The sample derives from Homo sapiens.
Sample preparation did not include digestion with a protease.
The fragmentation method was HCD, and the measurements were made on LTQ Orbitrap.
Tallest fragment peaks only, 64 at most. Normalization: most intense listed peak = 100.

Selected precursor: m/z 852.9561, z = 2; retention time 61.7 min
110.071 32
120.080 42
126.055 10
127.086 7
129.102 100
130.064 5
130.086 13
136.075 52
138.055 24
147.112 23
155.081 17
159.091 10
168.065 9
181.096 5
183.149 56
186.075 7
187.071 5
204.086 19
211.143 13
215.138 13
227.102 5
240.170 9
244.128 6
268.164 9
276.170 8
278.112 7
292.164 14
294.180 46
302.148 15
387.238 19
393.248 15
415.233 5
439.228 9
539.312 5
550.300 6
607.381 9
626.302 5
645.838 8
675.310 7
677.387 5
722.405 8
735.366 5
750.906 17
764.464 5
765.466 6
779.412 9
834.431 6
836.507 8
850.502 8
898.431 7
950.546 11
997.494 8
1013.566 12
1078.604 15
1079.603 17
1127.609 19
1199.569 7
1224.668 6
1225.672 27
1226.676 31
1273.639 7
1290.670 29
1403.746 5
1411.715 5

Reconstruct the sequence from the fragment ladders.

The uncharged mass of the precursor at m/z 852.9561 (2+) is 1703.898 Da.

Take water plus a proton (19.018) as the start and read the y series from the C-terminus:
y1 147.112: +128.094 = K
y2 294.180: +147.068 = F
y3 393.248: +99.068 = V
y5 607.381: +214.133 = a gap that may be L/I + T (this step gives no order)
y6 722.405: +115.024 = D
y7 850.502: +128.097 = K
y8 1013.566: +163.064 = Y
y9 1127.609: +114.043 = N
y10 1290.670: +163.061 = Y
y11 1403.746: +113.076 = L/I
Spacing between the final y ion and MH+: 301.16 = a gap of unknown composition

b series, read from the N-terminus, starting from a proton (1.007):
b(n) 302.148: +301.141 = a gap of unknown composition
b(n) 415.233: +113.085 = L/I
b(n) 1199.569: +784.336 = a gap of unknown composition
b(n) 1411.715: +212.146 = a gap that may be L/I + V (this step gives no order)
Subtracting water and the last b ion from MH+: 275.18 = a gap that may be F + K (this step gives no order)

Given the precursor mass, the b ion at 1199.569 and the y ion at 607.381 break bonds that are 101.04 apart: T
Given the precursor mass, the b ion at 1199.569 and the y ion at 393.248 break bonds that are 113.10 apart: L/I

Putting the steps together: [301.141]LYNYKDTLVFK. This is not a full sequence. Leu and Ile weigh the same, so both are written L.

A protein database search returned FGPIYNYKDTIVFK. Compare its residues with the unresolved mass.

- FGP: calculated 301.143, observed 301.141
The peptide's calculated mass is 1703.892 Da.

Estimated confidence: 0.99
Interpreted peaks:
y1	147.112
y2	294.180
y3	393.248
y5	607.381
y6	722.405
y7	850.502
y8	1013.566
y9	1127.609
y10	1290.670
y10²⁺	645.838
y11	1403.746
y12²⁺	750.906
y13²⁺	779.412
b3	302.148
b4	415.233
b10	1199.569
b12	1411.715
y1-H2O	129.102
y1-NH3	130.086
y2-H2O	276.170
y10-NH3	1273.639
b6-NH3	675.310
a4	387.238
int. GPI	268.164
immonium F	120.080
immonium Y	136.075